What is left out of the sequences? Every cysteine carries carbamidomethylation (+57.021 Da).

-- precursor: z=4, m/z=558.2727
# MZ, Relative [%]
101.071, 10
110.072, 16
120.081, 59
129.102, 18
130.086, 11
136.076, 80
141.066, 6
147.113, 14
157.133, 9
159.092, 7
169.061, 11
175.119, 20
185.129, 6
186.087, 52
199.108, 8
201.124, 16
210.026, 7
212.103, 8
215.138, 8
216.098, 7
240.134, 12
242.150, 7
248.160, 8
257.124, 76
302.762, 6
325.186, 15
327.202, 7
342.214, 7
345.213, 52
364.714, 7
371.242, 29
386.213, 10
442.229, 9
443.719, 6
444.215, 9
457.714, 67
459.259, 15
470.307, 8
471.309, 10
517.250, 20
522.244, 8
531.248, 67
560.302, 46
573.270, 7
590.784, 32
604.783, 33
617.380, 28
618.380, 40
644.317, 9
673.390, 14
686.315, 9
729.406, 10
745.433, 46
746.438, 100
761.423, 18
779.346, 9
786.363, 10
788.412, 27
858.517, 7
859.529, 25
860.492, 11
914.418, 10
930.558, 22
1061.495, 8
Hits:
* SSHSHHLQFFYADLTNPTK (almost certain, 99%)
Mods: none; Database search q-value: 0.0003; Neutral mass: 2229.062 Da
Peak labels: 147.113 = y(1), 248.160 = y(2), 345.213 = y(3), 459.259 = y(4), 560.302 = y(5), 673.390 = y(6), 788.412 = y(7), 786.363 = b(7), 914.418 = b(8), 457.714 = b(8)++, 1061.495 = b(9), 531.248 = b(9)++, 604.783 = b(10)++, 686.315 = b(11)++, 779.346 = b(13)++, 129.102 = y(1)-H2O, 130.086 = y(1)-NH3, 327.202 = y(3)-H2O, 442.229 = y(4)-NH3, 522.244 = b(9)-H2O++, 199.108 = internal-PT, 212.103 = internal-NP, 215.138 = internal-LT, 216.098 = internal-TN, 242.150 = internal-LQ, 101.071 = imm. Q, 110.072 = imm. H, 120.081 = imm. F, 136.076 = imm. Y
Another precursor seems to contribute: ANAIQFVPVR (2+, m/z 557.82): 175.119 = y(1), 186.087 = b(2), 257.124 = b(3), 371.242 = y(3), 470.307 = y(4), 617.380 = y(5), 745.433 = y(6), 858.517 = y(7)

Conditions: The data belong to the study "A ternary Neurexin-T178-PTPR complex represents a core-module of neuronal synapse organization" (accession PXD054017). Species in the dataset: Mus musculus and Rattus norvegicus. Enzyme used for proteolysis: trypsin.